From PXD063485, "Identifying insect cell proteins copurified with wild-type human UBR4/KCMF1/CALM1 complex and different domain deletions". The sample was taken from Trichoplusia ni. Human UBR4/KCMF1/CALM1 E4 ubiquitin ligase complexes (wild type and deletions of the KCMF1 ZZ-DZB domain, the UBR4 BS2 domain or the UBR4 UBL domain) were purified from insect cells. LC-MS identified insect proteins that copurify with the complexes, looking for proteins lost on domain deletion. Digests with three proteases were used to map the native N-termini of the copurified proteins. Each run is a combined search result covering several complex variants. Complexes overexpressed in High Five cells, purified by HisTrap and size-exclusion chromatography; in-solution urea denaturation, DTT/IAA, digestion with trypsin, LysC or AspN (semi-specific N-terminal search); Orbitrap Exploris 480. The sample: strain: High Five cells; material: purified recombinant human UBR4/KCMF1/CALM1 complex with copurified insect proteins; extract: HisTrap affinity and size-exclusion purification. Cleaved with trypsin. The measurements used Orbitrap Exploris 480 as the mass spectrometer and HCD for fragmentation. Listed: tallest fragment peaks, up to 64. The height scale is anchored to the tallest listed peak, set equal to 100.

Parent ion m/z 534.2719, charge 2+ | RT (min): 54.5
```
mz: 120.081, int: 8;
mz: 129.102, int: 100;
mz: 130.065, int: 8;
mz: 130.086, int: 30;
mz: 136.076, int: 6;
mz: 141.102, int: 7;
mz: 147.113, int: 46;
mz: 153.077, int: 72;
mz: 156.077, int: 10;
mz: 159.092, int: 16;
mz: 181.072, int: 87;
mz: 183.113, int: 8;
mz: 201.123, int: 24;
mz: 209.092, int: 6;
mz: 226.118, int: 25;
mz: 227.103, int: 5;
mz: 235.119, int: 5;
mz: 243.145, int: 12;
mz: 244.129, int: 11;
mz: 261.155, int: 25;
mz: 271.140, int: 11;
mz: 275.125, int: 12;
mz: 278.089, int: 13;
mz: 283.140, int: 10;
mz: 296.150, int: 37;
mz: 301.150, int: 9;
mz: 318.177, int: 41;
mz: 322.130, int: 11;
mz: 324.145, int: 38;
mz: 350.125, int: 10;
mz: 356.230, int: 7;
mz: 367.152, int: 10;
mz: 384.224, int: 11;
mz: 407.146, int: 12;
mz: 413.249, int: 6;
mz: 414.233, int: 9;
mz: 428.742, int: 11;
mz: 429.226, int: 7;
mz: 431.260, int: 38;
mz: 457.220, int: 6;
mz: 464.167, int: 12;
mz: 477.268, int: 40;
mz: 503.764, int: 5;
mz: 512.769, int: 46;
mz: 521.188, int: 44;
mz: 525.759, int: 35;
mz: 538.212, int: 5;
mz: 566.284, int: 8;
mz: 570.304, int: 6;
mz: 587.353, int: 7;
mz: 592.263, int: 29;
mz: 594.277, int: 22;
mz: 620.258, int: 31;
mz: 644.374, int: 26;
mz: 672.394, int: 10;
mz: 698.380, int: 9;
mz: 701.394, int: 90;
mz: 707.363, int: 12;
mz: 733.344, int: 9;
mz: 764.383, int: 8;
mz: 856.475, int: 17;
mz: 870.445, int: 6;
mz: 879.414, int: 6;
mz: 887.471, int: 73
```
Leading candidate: [+43.0058]-HWGGGVLGNK
Reliability: fairly high, 90%
Next best: -
Chemical formula: C47H70N16O13 | Monoisotopic mass: 1066.5308 Da | Cleavages seen: 9 of 9 | Order not shown by the fragments: none
Peak assignments: y1 (147.11), y2 (261.16), y3 (318.18), y4 (431.26), y6 (587.35), y7 (644.37), y8 (701.39), y9 (887.47), b1 (181.07), b2 (367.15), b5 (538.21), y1-H2O (129.10), y1-NH3 (130.09), y2-H2O (243.15), y2-NH3 (244.13), y3-NH3 (301.15), y4-H2O (413.25), y4-NH3 (414.23), y9-NH3 (870.45), a1 (153.08), prec-NH3²⁺ (525.76), internal-GGGV (271.14), internal-VLGN (384.22), immonium W (159.09)